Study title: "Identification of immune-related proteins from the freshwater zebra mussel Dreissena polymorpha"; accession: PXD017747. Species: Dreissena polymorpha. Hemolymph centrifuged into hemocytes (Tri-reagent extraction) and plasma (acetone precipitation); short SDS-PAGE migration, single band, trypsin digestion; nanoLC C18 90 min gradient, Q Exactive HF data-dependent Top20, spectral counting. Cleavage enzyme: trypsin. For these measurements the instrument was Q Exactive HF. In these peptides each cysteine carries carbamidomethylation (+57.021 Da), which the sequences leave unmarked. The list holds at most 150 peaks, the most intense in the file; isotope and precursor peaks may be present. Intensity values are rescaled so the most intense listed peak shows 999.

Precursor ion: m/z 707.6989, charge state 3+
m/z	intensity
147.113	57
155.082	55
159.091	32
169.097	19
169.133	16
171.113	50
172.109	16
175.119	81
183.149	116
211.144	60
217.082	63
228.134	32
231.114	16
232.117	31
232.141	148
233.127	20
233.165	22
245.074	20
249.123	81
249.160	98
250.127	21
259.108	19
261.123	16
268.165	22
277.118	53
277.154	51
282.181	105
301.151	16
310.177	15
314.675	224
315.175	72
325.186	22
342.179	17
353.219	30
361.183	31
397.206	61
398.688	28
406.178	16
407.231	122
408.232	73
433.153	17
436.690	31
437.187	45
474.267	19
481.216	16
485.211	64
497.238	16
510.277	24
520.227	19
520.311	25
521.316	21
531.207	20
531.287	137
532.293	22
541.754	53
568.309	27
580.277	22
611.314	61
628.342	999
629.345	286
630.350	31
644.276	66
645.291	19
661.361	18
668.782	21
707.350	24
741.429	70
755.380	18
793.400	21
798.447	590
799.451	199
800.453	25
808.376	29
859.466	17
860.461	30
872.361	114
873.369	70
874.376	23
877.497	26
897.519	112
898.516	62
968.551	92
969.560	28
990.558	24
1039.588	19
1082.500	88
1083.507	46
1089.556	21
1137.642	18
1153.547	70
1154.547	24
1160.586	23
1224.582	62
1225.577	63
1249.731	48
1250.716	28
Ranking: no reliable match
Measured neutral mass: 2120.075 Da